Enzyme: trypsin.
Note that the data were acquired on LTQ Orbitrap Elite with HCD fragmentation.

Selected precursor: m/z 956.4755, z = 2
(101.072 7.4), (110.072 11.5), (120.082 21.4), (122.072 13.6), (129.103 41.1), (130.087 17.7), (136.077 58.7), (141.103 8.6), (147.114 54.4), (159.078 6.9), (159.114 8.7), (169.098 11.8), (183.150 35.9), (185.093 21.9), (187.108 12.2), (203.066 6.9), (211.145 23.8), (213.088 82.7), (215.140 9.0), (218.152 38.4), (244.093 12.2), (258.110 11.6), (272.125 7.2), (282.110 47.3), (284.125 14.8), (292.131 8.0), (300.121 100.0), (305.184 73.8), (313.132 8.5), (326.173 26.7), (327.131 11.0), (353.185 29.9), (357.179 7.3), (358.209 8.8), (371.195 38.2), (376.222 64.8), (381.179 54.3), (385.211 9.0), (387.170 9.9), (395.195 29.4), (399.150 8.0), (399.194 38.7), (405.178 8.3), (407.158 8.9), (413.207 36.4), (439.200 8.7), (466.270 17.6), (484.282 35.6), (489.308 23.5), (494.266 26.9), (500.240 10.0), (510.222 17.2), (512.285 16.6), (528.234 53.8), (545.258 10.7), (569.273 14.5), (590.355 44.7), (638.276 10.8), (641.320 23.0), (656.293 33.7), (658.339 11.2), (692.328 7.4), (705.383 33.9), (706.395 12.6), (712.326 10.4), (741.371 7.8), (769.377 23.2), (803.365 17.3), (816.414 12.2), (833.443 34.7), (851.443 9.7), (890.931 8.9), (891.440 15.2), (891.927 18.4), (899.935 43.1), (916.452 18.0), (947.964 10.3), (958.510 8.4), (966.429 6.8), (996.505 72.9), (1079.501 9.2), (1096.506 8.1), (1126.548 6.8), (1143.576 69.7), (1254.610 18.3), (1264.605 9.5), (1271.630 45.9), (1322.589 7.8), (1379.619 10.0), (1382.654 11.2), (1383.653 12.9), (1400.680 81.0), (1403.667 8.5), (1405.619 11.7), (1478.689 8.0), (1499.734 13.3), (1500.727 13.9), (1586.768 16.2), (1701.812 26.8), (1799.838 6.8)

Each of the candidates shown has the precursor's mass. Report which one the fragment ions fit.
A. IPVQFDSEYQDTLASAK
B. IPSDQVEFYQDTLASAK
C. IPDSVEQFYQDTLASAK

Which one? C, IPDSVEQFYQDTLASAK. b and y ions with a match: 15 for A, 19 for B and 24 for C.

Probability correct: 99%
Peak annotations:
101.072	immonium Q
120.082	immonium F
129.103	y1-H2O
130.087	y1-NH3
136.077	immonium Y
147.114	y1
159.078	int AS
159.114	int SV-CO
169.098	int SV-H2O
183.150	a2
185.093	int PD-CO
187.108	int SV
203.066	int DS
211.145	b2
213.088	int PD
215.140	int TL
218.152	y2
244.093	int QD
258.110	int EQ
282.110	int PDS-H2O
292.131	int YQ
300.121	int PDS
305.184	y3
326.173	b3
357.179	int VEQ
358.209	y4-H2O
376.222	y4
385.211	a4
387.170	int EQF-H2O
395.195	b4-H2O
405.178	int EQF
407.158	int YQD
413.207	b4
439.200	int QFY
489.308	y5
494.266	b5-H2O
528.234	int PDSVE
590.355	y6
641.320	b6
656.293	int PDSVEQ
692.328	y12-NH3²⁺
705.383	y7
741.371	y13-H2O²⁺
769.377	b7
816.414	y8-NH3
833.443	y8
890.931	y16-H2O²⁺
891.440	y16-H2O²⁺ isotope
899.935	y16²⁺
916.452	b8
947.964	p-NH3²⁺
996.505	y9
1079.501	b9
1126.548	y10-NH3
1143.576	y10
1254.610	y11-NH3
1271.630	y11
1322.589	b11
1382.654	y12-H2O
1383.653	y12-NH3
1400.680	y12
1499.734	y13
1500.727	y13 isotope
1586.768	y14
1701.812	y15